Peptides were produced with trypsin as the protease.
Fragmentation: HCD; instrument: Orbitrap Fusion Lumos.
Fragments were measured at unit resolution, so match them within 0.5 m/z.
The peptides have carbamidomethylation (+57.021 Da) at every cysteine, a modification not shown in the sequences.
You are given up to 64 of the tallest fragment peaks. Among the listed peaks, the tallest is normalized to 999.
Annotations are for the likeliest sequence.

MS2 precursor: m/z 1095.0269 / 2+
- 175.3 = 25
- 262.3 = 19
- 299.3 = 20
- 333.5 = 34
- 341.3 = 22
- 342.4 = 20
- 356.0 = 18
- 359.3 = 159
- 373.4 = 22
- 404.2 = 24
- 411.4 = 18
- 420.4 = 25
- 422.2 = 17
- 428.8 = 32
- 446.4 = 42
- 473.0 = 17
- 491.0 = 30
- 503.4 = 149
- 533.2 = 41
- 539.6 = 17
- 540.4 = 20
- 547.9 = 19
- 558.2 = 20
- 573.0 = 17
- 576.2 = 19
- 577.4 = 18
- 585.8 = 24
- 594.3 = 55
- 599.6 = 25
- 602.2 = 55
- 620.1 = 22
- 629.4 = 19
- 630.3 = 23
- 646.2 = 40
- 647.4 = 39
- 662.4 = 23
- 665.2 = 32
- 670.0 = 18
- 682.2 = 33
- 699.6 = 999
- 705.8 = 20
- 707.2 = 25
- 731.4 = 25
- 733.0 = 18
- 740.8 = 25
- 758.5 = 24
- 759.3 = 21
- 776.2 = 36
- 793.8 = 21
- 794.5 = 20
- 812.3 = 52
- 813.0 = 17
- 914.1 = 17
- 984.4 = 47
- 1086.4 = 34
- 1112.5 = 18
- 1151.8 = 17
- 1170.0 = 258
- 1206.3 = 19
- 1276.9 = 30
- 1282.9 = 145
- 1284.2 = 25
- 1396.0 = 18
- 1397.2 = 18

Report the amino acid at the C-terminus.
Arginine, i.e. R.

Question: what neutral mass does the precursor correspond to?
Multiplying (m/z − 1.00728) by 2 gives a neutral mass of 2188.039 Da.

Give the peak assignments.
359.3  y3 +PSR
446.4  y4 +S
503.4  y5 +G
699.6  y7 +PV
1170.0  y12
1282.9  y13 +L
594.3  b6
665.2  b7 +A
1276.9  b13
341.3  y3-H2O
404.2  b4-H2O
776.2  b8-H2O
1086.4  precursor-H2O++

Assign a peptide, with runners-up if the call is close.
SSSCGDAELLGQATLPVGSPSR (99%)

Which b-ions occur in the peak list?
b6, b7 and b13.

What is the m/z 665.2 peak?
The peak at m/z 665.2 is the ion b7, which here means the first 7 residues (SSSCGDA), charge 1+.

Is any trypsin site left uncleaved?
No, none.